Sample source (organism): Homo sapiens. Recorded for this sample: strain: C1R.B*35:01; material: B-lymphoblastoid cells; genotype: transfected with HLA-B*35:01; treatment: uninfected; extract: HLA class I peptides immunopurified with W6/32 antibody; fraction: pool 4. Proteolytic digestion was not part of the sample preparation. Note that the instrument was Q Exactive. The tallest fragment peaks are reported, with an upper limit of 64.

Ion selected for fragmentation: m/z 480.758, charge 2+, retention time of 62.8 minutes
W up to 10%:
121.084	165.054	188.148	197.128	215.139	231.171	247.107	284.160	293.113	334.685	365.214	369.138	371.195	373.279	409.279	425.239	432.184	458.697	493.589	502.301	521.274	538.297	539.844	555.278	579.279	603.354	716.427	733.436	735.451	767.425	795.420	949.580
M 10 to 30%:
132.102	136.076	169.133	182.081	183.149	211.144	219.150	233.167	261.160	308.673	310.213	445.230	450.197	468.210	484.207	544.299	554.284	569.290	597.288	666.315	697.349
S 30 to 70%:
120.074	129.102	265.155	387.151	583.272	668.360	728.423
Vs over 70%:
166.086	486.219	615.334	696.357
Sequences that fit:
1) VPSSDPIVF (0.98)
Mods: none
Elemental formula: C45H69N9O14
Share of listed intensity explained: 47%
Backbone bonds with an ion: 7 of 8
Source protein: Ribosomal RNA small subunit methyltransferase NEP1 (EMG1, Q92979)
Stretches of unproven order: V1-P2
Assignments:
166.086  y1
169.133  a2
197.128  b2
265.155  y2
284.160  b3
310.213  internal-PIV
371.195  b4
387.151  internal-PSSD
425.239  internal-DPIV
468.210  b5-H2O
484.207  internal-PSSDP
486.219  b5
555.278  a6
583.272  b6
597.288  internal-PSSDPI
668.360  a7
696.357  b7
767.425  a8
795.420  b8